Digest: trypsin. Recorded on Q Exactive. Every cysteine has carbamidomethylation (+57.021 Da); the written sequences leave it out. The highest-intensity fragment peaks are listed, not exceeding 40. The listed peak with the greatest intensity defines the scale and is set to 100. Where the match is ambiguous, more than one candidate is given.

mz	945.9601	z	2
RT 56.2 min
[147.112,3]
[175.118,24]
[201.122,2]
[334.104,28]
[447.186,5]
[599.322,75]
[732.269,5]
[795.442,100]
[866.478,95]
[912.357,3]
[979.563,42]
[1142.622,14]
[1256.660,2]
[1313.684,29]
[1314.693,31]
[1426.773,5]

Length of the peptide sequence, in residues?
Peptide length = 17 residues.

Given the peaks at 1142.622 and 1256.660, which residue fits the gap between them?
The residue mass of asparagine (N) is 114.043, which matches the gap of 114.038.

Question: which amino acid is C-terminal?
R, arginine.

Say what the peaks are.
y1	175.118
b3	334.104
int. SDML	447.186
y5	599.322
b7-NH3	732.269
y7	795.442
y8	866.478
b8	912.357
y9	979.563
y10	1142.622
y11	1256.660
y12	1313.684
y12 iso1	1314.693
y13	1426.773

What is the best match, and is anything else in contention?
MSDMLGNYIAPVPAQQR
Certainty: 0.99

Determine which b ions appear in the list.
b3 and b8.

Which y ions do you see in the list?
y1, y5, y7, y8, y9, y10, y11, y12 and y13.

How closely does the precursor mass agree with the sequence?
The mass error is -3.8 ppm, as the calculated m/z is 945.9637.